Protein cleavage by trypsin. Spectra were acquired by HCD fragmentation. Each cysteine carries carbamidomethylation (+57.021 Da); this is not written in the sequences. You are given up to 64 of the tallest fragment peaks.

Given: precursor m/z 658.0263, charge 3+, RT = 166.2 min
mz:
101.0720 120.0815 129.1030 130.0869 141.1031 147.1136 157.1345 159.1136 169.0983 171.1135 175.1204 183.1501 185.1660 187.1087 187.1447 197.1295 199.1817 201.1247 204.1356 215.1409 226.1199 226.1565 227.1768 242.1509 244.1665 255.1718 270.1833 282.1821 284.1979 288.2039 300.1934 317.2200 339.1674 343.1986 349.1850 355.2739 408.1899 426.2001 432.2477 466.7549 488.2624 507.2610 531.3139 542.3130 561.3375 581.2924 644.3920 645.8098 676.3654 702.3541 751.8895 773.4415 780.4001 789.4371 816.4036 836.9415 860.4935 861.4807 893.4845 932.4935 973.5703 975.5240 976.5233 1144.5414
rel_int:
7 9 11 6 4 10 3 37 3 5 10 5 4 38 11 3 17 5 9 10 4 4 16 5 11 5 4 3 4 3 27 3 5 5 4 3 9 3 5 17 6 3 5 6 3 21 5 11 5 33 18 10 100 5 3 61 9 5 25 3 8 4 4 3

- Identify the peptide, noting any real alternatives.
  SVIIGVIEGGDVMEERLR - 0.99

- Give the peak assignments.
  175.1204  y1+
288.2039  y2+
466.7549  y7++
581.2924  y10++
645.8098  y11++
702.3541  y12++
751.8895  y13++
780.4001  y14++
836.9415  y15++
893.4845  y16++
187.1087  b2+
300.1934  b3+
816.4036  y6-NH3+
1144.5414  y10-NH3+
169.0983  b2-H2O+
282.1821  b3-H2O+
159.1136  a2+
171.1135  internal-IG
199.1817  internal-II-CO
227.1768  internal-II
270.1833  internal-IGV
284.1979  internal-IIG